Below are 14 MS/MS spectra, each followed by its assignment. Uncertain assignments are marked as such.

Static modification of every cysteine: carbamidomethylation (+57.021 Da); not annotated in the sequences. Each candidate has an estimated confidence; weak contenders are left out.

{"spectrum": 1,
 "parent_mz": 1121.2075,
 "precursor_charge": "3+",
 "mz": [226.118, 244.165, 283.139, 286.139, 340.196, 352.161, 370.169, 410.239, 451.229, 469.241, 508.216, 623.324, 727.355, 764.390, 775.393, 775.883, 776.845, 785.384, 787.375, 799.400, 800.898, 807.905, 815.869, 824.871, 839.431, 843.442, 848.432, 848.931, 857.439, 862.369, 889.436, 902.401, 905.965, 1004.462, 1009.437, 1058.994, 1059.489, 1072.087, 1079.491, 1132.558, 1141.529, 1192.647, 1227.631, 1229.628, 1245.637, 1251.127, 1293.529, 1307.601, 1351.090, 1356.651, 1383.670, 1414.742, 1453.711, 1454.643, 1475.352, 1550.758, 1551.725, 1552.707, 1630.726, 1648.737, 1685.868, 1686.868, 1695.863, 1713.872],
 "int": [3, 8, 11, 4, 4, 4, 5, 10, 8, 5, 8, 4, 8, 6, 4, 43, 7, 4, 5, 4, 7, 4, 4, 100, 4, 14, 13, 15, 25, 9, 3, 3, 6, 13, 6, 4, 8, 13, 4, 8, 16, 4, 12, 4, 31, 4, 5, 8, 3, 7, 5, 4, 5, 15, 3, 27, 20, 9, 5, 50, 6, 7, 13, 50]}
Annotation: none
Best hit: no reliable match
Observed mass: 3360.601 Da

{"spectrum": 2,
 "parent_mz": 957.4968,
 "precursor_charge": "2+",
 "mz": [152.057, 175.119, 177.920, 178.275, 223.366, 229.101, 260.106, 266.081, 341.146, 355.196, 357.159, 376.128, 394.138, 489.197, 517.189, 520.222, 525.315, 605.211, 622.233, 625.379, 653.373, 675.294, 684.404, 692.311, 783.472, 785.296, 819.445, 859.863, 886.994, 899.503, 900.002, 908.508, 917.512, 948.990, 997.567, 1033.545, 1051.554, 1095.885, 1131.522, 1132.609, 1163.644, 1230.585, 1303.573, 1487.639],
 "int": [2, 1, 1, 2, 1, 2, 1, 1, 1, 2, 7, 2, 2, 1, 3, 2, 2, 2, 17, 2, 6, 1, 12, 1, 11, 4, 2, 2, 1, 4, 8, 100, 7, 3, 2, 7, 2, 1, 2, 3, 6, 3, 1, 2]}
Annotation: none
Best hit: no reliable match
Observed mass: 1912.979 Da

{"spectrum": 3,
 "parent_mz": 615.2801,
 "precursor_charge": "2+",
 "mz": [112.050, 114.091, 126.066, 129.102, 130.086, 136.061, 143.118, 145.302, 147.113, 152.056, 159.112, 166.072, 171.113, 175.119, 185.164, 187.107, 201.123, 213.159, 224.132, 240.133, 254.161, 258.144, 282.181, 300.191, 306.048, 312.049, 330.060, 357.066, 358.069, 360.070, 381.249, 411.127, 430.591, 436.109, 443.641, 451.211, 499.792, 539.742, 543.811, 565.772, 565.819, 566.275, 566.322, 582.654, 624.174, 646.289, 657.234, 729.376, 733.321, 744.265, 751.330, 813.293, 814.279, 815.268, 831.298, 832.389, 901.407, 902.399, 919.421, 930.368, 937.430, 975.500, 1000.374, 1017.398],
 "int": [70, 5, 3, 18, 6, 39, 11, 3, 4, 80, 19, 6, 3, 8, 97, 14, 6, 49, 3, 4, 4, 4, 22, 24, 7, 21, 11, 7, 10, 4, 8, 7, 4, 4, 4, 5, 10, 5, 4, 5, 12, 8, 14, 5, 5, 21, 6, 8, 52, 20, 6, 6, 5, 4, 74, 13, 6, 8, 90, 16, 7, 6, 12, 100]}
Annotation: 175.119 y1, 657.234 y5, 744.265 y6, 831.298 y7, 930.368 y8, 1017.398 y9, 213.159 b2, 300.191 b3, 646.289 y6-H3PO4, 733.321 y7-H3PO4, 813.293 y7-H2O, 814.279 y7-NH3, 832.389 y8-H3PO4, 919.421 y9-H3PO4, 1000.374 y9-NH3, 282.181 b3-H2O, 381.249 b4-H2O, 185.164 a2, 159.112 int. SV-CO, 187.107 int. SV, 201.123 int. IS
Best hit: VISVSSNSNS[+79.9663]R (55%); VISVSSNS[+79.9663]NSR (45%)
These differ only in where the modification sits.
Observed mass: 1228.546 Da

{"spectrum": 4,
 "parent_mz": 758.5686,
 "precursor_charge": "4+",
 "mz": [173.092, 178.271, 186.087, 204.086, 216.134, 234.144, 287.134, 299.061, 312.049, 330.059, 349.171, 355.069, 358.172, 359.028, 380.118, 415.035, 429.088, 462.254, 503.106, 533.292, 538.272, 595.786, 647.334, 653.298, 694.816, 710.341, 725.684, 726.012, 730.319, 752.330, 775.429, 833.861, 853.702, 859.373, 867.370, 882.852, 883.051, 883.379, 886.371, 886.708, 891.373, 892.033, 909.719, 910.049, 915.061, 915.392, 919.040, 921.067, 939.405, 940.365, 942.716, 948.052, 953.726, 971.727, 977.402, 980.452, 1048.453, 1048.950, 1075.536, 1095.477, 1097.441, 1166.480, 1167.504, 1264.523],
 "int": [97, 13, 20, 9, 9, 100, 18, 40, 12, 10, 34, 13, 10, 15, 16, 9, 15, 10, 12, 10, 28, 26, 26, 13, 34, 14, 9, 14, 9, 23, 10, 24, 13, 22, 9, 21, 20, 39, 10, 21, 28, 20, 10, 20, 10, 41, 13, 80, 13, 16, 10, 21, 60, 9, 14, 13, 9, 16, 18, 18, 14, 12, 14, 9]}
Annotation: 234.144 y2, 349.171 y3, 462.254 y4, 533.292 y5, 647.334 y6, 775.429 y7, 1075.536 y10, 538.272 y10++, 595.786 y11++, 653.298 y12++, 882.852 y15++, 940.365 y16++, 1097.441 y19++, 892.033 y23+++, 953.726 y25+++, 977.402 y26+++, 173.092 b2, 287.134 b3, 358.172 b4, 216.134 y2-H2O, 694.816 y13-H3PO4++, 752.330 y14-H3PO4++, 833.861 y15-H3PO4++, 891.373 y16-H3PO4++, 1048.453 y19-H3PO4++, 1167.504 y21-H3PO4++, 186.087 int. AN, 1048.950 y19-H3PO4++ isotope
Best hit: TANANQTHSNIDYDT[+79.9663]DDGNEKNAIDSK (99%)
Share of listed intensity explained: 54%
Observed mass: 3030.245 Da

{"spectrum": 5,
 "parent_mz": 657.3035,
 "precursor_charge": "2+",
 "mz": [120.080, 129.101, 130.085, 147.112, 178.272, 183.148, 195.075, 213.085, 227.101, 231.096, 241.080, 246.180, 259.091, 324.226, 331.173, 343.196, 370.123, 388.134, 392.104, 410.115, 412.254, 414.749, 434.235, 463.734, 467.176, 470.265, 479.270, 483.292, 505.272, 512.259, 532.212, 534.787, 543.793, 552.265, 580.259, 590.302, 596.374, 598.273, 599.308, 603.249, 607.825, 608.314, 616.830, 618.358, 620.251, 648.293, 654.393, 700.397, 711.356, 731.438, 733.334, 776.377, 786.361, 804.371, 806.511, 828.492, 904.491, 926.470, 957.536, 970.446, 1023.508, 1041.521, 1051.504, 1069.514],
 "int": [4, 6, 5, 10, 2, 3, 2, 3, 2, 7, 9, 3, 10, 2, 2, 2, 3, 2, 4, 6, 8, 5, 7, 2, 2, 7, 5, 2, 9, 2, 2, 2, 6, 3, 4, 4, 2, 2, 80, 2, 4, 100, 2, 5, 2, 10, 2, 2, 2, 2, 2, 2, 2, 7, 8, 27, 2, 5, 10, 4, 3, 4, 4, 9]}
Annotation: none
Best hit: unassigned
Observed mass: 1312.592 Da

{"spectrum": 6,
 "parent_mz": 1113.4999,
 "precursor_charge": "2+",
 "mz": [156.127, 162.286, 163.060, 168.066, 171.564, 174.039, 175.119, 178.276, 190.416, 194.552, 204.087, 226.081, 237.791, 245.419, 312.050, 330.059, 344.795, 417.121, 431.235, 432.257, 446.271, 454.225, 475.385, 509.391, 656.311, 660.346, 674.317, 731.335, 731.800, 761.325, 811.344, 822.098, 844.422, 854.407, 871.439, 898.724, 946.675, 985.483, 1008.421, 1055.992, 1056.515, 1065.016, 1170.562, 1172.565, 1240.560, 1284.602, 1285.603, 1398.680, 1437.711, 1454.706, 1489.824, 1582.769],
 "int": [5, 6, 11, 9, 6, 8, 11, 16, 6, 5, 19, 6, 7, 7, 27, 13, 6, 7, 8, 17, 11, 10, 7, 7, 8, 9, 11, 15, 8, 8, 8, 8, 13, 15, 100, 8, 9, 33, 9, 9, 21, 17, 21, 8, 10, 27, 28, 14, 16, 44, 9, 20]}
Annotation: 175.119 y1, 432.257 y4, 660.346 y6, 871.439 y8, 985.483 y9, 1056.515 y10, 1170.562 y11, 1284.602 y12, 1454.706 y14, 1582.769 y15, 854.407 y8-NH3, 674.317 b6-H3PO4, 731.335 b7-H3PO4, 844.422 b8-H3PO4, 1285.603 y12 isotope
Best hit: S[+79.9663]LTDFQGLNNANPNNNGSLR (70%); SLT[+79.9663]DFQGLNNANPNNNGSLR (30%)
These differ only in where the modification sits.
Observed mass: 2224.985 Da

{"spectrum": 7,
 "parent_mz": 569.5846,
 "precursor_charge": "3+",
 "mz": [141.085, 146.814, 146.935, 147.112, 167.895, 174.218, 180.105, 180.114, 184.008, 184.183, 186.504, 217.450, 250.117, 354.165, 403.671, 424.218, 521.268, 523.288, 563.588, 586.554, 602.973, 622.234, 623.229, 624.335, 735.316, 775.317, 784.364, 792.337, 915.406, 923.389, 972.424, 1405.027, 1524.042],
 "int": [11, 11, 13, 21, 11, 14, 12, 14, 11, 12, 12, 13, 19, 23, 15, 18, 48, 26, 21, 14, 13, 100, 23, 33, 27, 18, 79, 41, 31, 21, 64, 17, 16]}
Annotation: 147.112 y1, 424.218 y3, 523.288 y4, 624.335 y5, 784.364 y6, 915.406 y7, 972.424 y8, 622.234 b5, 735.316 b6, 792.337 b7, 775.317 b7-NH3, 623.229 b5 isotope
Best hit: SRS[+79.9663]PNIGMCTVNYK (85%); S[+79.9663]RSPNIGMCTVNYK (15%)
These differ only in where the modification sits.
Share of listed intensity explained: 59%
Observed mass: 1705.732 Da

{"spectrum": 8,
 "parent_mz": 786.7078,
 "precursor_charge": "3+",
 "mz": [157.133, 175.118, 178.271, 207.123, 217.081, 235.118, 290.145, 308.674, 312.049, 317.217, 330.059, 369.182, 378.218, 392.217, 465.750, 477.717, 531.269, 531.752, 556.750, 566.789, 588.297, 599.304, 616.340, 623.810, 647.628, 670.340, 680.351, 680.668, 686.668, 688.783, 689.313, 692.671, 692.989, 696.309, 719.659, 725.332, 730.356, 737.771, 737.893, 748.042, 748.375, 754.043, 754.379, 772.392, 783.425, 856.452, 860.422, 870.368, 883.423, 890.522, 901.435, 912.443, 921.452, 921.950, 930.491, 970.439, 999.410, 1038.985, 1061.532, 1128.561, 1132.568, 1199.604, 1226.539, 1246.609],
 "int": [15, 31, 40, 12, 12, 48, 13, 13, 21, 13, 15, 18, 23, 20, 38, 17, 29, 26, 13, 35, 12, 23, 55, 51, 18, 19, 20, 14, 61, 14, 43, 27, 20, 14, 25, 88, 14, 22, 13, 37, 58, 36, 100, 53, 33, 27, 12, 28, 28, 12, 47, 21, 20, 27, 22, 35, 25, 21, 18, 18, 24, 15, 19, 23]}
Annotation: 175.118 y1, 290.145 y2, 616.340 y5, 308.674 y5++, 870.368 y7, 999.410 y8, 556.750 y9++, 1226.539 y10, 970.439 y16++, 692.989 y17+++, 725.332 y18+++, 670.340 b6, 783.425 b7, 392.217 b7++, 930.491 b8, 465.750 b8++, 1061.532 b9, 531.269 b9++, 1132.568 b10, 566.789 b10++, 1246.609 b11, 623.810 b11++, 680.351 b12++, 772.392 y7-H3PO4, 901.435 y8-H3PO4, 1128.561 y10-H3PO4, 1199.604 y11-H3PO4, 921.452 y16-H3PO4++, 921.950 b17-H3PO4++, 157.133 a2, 754.043 precursor-H3PO4+++, 207.123 int. PH-CO, 217.081 int. ES, 235.118 int. PH, 599.304 int. PHHNI
Best hit: LAPHHNIFMANLESS[+79.9663]PTKDR (95%)
Share of listed intensity explained: 57%
Observed mass: 2357.102 Da

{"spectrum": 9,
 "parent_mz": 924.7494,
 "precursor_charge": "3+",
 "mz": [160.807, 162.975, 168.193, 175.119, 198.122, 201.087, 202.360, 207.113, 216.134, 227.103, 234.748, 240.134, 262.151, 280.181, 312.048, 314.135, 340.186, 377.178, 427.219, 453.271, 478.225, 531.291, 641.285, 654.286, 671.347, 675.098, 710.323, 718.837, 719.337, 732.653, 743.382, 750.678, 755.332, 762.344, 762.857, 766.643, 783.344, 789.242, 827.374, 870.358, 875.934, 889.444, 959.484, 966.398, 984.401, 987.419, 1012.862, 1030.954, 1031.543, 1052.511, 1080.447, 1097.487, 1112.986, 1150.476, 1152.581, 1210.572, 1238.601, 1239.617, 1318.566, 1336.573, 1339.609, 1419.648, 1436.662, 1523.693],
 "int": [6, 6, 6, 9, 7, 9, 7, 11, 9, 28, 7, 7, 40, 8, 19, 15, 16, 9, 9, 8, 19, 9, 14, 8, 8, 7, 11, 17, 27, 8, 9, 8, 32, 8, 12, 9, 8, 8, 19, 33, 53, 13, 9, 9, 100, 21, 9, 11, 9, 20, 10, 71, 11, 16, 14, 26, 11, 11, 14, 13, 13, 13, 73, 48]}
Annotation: 175.119 y1, 262.151 y2, 377.178 y3, 478.225 y4, 641.285 y5, 755.332 y6, 870.358 y7, 984.401 y8, 1097.487 y9, 1210.572 y10, 1339.609 y11, 1436.662 y12, 718.837 y12++, 1523.693 y13, 762.344 y13++, 216.134 b2, 987.419 b9, 1150.476 b10, 1336.573 b12, 966.398 y8-H2O, 1080.447 y9-NH3, 1419.648 y12-NH3, 710.323 y12-NH3++, 198.122 b2-H2O, 531.291 b5-H3PO4, 889.444 b9-H3PO4, 1052.511 b10-H3PO4, 1238.601 b12-H3PO4, 1318.566 b12-H2O, 201.087 int. AE, 227.103 int. PE, 314.135 int. SPE, 340.186 int. PEL, 427.219 int. SPEL, 453.271 int. PELL, 719.337 y12++ isotope, 762.857 y13++ isotope, 1239.617 b12-H3PO4 isotope
Best hit: SKS[+79.9663]FVGTAEYVSPELLNDNYTDSR (80%); S[+79.9663]KSFVGTAEYVSPELLNDNYTDSR (10%); SKSFVGT[+79.9663]AEYVSPELLNDNYTDSR (10%)
These differ only in where the modification sits.
Observed mass: 2771.226 Da

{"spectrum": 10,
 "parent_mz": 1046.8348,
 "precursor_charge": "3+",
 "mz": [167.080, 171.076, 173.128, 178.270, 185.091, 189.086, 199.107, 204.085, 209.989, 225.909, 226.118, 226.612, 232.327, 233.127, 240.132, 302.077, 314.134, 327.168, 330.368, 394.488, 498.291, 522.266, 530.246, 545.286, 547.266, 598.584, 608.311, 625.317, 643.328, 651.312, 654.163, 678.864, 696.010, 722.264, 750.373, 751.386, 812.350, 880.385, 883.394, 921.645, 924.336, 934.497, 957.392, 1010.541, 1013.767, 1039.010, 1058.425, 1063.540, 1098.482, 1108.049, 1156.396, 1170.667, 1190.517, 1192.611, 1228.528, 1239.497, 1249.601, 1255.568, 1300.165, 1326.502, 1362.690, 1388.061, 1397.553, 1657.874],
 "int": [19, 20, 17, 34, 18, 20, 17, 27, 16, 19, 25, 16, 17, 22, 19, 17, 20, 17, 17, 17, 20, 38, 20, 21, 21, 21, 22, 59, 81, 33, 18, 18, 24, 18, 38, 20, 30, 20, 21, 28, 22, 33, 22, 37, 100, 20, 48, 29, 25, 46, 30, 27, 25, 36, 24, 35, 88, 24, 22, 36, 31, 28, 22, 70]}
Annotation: 522.266 y4, 651.312 y5, 750.373 y6, 934.497 y8, 1063.540 y9, 1249.601 y11, 1362.690 y12, 1657.874 y15, 1010.541 y18++, 1300.165 y23++, 240.132 b3-H3PO4, 327.168 b4-H3PO4, 880.385 b16-NH3++, 314.134 int. ESP, 751.386 y6 isotope
Best hit: GS[+79.9663]LSDSESYIYAKPVVIGEEALVESPYR (40%); GSLS[+79.9663]DSESYIYAKPVVIGEEALVESPYR (30%); GSLSDSES[+79.9663]YIYAKPVVIGEEALVESPYR (20%); GSLSDS[+79.9663]ESYIYAKPVVIGEEALVESPYR (10%)
These differ only in where the modification sits.
Observed mass: 3137.483 Da

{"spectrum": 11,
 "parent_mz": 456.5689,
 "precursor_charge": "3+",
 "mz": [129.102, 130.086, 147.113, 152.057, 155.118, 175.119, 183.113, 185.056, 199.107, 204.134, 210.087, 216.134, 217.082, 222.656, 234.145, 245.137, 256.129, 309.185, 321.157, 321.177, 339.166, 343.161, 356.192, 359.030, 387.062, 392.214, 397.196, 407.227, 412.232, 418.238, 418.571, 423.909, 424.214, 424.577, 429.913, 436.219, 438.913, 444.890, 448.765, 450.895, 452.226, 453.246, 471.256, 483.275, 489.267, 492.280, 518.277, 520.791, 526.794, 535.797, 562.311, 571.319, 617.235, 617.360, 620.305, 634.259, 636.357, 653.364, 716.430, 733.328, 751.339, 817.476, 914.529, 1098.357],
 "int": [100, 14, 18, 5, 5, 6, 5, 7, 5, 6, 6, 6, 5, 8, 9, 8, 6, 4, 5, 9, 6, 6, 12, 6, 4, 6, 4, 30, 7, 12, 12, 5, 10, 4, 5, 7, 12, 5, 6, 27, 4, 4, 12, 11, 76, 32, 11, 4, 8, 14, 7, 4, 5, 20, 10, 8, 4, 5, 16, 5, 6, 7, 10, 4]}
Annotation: 147.113 y1, 234.145 y2, 321.177 y3, 392.214 y4, 489.267 y5, 245.137 y5++, 617.360 y6, 309.185 y6++, 716.430 y7, 817.476 y8, 914.529 y9, 620.305 y12++, 751.339 b7, 129.102 y1-H2O, 130.086 y1-NH3, 216.134 y2-H2O, 471.256 y5-H2O, 448.765 y9-H2O++, 492.280 y10-H3PO4++, 535.797 y11-H3PO4++, 571.319 y12-H3PO4++, 183.113 b2-NH3, 356.192 b4-H3PO4, 453.246 b5-H3PO4, 634.259 b6-H2O, 653.364 b7-H3PO4, 733.328 b7-H2O, 562.311 b12-H3PO4++, 423.909 precursor-H3PO4+++, 450.895 precursor-NH3+++, 199.107 int. PT, 256.129 int. PAS, 343.161 int. PASS
Best hit: KASS[+79.9663]PTVKPASSK (95%)
Share of listed intensity explained: 68%
Observed mass: 1366.685 Da

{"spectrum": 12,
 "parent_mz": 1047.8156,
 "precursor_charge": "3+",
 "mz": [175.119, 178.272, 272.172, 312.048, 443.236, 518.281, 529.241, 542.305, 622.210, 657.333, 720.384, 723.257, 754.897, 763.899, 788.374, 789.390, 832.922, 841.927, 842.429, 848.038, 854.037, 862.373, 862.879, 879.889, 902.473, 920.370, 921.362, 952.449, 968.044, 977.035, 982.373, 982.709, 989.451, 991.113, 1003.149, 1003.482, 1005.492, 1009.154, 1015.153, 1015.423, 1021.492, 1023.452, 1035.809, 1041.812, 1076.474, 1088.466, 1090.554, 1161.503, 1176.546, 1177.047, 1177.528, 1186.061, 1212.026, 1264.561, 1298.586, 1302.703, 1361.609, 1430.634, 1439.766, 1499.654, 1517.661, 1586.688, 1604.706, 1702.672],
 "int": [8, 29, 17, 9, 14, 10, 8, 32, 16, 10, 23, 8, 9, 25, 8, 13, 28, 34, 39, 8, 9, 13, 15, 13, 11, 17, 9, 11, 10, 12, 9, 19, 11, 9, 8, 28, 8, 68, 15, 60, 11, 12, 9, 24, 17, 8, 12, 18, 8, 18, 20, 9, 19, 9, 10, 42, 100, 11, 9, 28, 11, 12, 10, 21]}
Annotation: 175.119 y1, 272.172 y2, 443.236 y4, 542.305 y5, 657.333 y6, 788.374 y7, 989.451 y9, 1076.474 y10, 1177.528 y11, 1264.561 y12, 1361.609 y13, 1702.672 y16, 920.370 y17++, 1298.586 y24++, 991.113 y28+++, 789.390 b8, 902.473 b9, 1090.554 b11, 1302.703 b13, 1439.766 b14, 720.384 b14++, 763.899 b15++, 1430.634 y14-H3PO4, 1517.661 y15-H3PO4, 1604.706 y16-H3PO4, 529.241 b6-NH3, 754.897 b15-H2O++, 841.927 b17-H3PO4++, 1015.153 precursor-H3PO4+++, 1041.812 precursor-H2O+++, 842.429 b17-H3PO4++ isotope
Best hit: GIGGNFKDLSTLVHSSS[+79.9663]PSTSSNMDVGNPR (95%)
Share of listed intensity explained: 52%
Observed mass: 3140.425 Da

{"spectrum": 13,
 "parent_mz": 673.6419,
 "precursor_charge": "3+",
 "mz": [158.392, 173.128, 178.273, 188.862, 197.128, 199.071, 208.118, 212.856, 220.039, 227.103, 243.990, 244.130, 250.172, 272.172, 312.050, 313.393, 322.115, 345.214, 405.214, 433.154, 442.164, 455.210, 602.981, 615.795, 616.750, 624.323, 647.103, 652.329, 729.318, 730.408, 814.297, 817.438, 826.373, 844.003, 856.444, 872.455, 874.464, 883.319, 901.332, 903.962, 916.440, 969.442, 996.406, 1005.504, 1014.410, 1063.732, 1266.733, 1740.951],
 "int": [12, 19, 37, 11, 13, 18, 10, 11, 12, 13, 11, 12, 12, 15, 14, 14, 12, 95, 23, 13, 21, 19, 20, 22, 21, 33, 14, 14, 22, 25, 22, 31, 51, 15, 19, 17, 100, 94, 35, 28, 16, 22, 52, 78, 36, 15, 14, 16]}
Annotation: none
Best hit: not identified
Observed mass: 2017.904 Da

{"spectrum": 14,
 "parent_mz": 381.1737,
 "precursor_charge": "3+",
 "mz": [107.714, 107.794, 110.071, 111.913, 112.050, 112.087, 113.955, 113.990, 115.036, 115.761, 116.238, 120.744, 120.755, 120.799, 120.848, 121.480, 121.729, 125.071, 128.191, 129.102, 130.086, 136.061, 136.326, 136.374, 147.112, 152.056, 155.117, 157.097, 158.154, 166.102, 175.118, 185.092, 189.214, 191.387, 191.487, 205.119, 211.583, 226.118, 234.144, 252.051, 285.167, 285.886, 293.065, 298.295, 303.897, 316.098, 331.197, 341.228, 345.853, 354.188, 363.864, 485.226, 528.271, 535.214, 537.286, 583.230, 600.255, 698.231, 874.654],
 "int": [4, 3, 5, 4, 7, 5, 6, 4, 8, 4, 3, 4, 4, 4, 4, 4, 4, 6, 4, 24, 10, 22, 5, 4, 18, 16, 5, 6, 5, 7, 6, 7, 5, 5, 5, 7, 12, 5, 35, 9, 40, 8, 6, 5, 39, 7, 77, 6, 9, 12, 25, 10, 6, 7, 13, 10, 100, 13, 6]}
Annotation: 147.112 y1, 234.144 y2, 331.197 y3, 166.102 y3++, 285.167 b2, 698.231 b5, 129.102 y1-H2O, 130.086 y1-NH3, 157.097 y3-H2O++, 354.188 b3-H3PO4, 485.226 b4-H3PO4, 600.255 b5-H3PO4, 185.092 int. PS, 112.087 immonium R-NH3
Best hit: RQS[+79.9663]MDIPSK (99%)
Share of listed intensity explained: 52%
Observed mass: 1140.499 Da

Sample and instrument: Organisms in this study: Saccharomyces cerevisiae and Homo sapiens. The study asks how TORC1 controls dormant ribosomes held by the preservation factor Stm1 under rapamycin or nitrogen starvation, and whether TORC1 phosphorylates Stm1 on re-feeding; the mammalian ortholog SERBP1 is also studied. Acquisition instrument: Orbitrap Fusion Lumos.